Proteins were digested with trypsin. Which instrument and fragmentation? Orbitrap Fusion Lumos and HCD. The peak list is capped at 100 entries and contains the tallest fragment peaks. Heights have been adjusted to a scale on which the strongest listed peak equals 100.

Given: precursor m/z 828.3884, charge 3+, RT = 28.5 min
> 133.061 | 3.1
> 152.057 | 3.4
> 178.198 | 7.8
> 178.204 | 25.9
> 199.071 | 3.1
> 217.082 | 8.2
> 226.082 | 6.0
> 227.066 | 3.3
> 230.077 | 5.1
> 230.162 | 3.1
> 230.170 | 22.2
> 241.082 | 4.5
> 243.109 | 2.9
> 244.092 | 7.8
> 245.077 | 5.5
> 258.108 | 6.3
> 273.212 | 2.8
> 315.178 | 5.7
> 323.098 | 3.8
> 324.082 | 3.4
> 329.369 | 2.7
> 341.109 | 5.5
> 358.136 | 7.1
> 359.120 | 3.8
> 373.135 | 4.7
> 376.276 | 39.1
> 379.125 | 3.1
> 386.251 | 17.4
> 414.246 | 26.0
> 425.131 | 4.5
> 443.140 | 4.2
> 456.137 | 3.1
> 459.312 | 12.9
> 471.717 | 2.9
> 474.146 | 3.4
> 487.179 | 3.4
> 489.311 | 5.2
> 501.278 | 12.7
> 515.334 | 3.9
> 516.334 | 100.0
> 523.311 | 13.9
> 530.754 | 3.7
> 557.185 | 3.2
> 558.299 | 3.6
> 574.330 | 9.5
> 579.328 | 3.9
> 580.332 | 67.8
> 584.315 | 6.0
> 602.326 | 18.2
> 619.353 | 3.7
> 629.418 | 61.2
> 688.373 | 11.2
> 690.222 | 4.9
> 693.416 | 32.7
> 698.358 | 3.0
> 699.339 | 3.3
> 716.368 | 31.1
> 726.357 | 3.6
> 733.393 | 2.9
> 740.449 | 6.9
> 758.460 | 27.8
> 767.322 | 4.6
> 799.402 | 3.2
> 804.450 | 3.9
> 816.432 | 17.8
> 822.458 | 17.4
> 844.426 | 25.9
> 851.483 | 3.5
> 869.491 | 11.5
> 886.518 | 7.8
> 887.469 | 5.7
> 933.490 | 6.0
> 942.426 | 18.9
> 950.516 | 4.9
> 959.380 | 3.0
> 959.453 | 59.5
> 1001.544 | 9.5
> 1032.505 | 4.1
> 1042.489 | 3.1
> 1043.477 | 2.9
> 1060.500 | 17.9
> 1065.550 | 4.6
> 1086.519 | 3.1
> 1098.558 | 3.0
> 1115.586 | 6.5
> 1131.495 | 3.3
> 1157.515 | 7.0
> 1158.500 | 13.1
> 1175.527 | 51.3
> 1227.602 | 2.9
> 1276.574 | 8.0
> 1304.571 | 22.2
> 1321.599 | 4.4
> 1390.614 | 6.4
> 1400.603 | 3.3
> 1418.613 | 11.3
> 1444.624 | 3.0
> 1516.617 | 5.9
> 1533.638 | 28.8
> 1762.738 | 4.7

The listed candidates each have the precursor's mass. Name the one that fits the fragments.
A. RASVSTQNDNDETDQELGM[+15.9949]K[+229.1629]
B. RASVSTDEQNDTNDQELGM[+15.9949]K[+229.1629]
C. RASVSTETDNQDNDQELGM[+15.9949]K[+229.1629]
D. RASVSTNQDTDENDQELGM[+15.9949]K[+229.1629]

Candidate D: RASVSTNQDTDENDQELGM[+15.9949]K[+229.1629]. In terms of matched b and y ions, the counts are 16 for A, 15 for B, 15 for C and 21 for D.

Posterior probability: 0.99
Peak assignments:
199.071 internal DT-H2O
217.082 internal DT
227.066 internal DE-H2O
230.077 internal ND
230.170 intact tag
243.109 internal NQ
244.092 internal QD
245.077 internal DE
258.108 internal QE
315.178 b3
341.109 internal DEN-H2O
358.136 internal NQD
359.120 internal DEN
373.135 internal DQE
376.276 y1
386.251 a4
414.246 b4
459.312 y2-CH4SO
471.717 b9-NH3^2+
474.146 internal DEND
487.179 internal ENDQ
501.278 b5
516.334 y3-CH4SO
523.311 y2
530.754 b10^2+
574.330 a6
580.332 y3
584.315 b6-H2O
602.326 b6
629.418 y4-CH4SO
688.373 a7
693.416 y4
698.358 b7-H2O
699.339 b7-NH3
716.368 b7
758.460 y5-CH4SO
767.322 b14^2+
804.450 y5-H2O
816.432 a8
822.458 y5
844.426 b8
886.518 y6-CH4SO
933.490 y6-NH3
942.426 b9-NH3
950.516 y6
959.453 b9
1001.544 y7-CH4SO
1032.505 a10
1042.489 b10-H2O
1043.477 b10-NH3
1060.500 b10
1065.550 y7
1115.586 y8-CH4SO
1157.515 b11-H2O
1158.500 b11-NH3
1175.527 b11
1276.574 a12
1304.571 b12
1390.614 a13
1400.603 b13-H2O
1418.613 b13
1516.617 b14-NH3
1533.638 b14